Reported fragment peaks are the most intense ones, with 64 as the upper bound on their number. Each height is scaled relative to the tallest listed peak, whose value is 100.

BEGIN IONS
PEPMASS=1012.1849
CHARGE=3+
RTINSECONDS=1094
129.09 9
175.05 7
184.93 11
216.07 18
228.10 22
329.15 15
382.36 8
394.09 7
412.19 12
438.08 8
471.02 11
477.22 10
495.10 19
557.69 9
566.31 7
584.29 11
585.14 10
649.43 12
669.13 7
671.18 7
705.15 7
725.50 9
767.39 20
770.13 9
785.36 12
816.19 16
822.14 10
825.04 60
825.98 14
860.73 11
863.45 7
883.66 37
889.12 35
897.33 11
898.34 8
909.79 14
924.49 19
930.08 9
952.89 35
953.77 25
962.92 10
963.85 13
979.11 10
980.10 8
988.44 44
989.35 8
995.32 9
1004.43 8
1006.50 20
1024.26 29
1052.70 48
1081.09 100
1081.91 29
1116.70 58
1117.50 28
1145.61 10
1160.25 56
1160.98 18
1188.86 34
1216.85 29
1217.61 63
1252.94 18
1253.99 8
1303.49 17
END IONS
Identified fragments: 175.05 is y1, 825.04 is y17^2+, 860.73 is y18^2+, 889.12 is y19^2+, 924.49 is y20^2+, 952.89 is y21^2+, 1024.26 is y23^2+, 1052.70 is y24^2+, 1081.09 is y25^2+, 1116.70 is y26^2+, 1160.25 is y27^2+, 1188.86 is y28^2+, 1217.61 is y29^2+, 1252.94 is y30^2+, 1303.49 is y31^2+, 228.10 is b2, 329.15 is b3, 412.19 is b4-H2O, 584.29 is b6-H2O, 785.36 is b9-H2O, 649.43 is b17-H2O^2+, 988.44 is b12 or y22^2+, 1006.50 is parent-H2O^3+
Likeliest peptide: LNTTTAGGSAGGAAGAGAPGSGRPLNPAANAASIR
Est. probability: 99%
Close rivals: none in contention
Theoretical neutral mass: 3033.5340 Da; Share of listed intensity explained: 58%; Backbone bonds with an ion: 17 of 34; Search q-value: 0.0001; From protein: Zinc finger protein swm (swm, Q9VIV2); Taxon: Drosophila melanogaster; Neutral mass: 3033.533 Da

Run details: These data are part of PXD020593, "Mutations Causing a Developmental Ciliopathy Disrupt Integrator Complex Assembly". Species listed for the study: Drosophila melanogaster and Homo sapiens. Nuclear extracts, anti-FLAG agarose immunoprecipitation, S-Trap digestion with trypsin; nanoLC-MS/MS on C18 PepMap column, Orbitrap Fusion, positive mode top-speed DDA with ion-trap CID MS/MS, label free. Sample details: strain: S2. Cleavage enzyme: trypsin. Source instrument: Orbitrap Fusion. The fragment scans are low resolution (about ±0.5 m/z).